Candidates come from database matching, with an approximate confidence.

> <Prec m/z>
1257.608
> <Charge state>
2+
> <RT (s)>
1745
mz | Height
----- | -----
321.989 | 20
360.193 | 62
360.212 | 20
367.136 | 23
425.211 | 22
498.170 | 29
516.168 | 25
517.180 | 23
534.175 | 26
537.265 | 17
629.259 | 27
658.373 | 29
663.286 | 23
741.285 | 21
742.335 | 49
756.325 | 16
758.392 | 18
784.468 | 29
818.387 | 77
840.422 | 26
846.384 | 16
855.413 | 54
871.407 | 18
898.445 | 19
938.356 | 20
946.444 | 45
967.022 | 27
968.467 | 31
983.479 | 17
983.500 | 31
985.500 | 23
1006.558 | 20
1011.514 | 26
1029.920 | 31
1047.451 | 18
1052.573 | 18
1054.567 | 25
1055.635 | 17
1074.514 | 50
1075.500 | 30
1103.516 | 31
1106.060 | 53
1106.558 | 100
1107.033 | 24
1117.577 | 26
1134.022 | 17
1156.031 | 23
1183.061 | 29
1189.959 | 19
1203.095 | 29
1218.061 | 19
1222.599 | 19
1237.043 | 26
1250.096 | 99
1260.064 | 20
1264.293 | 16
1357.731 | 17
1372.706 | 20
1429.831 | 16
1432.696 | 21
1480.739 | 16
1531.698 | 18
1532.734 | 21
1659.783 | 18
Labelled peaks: 360.193 = y3 | 498.170 = b4-H2O | 516.168 = b4 | 629.259 = b5 | 658.373 = y6 | 742.335 = b6 | 818.387 = y7 | 855.413 = b7 | 946.444 = y8 | 983.479 = b8 | 1074.514 = y9 | 1531.698 = y13 | 1659.783 = y14
Sequence: C(pyrocam)KEDLILQSEQIQQC(cam)QAVQGR
Estimated probability: 70%
Competing matches: something unlisted, 30%
Neutral mass: 2513.201 Da

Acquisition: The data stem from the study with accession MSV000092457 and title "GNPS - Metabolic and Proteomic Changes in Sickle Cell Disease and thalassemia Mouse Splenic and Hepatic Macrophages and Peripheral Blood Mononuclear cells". Sample: Mus musculus. The digestion used trypsin. Acquisition was done on timsTOF Pro 2.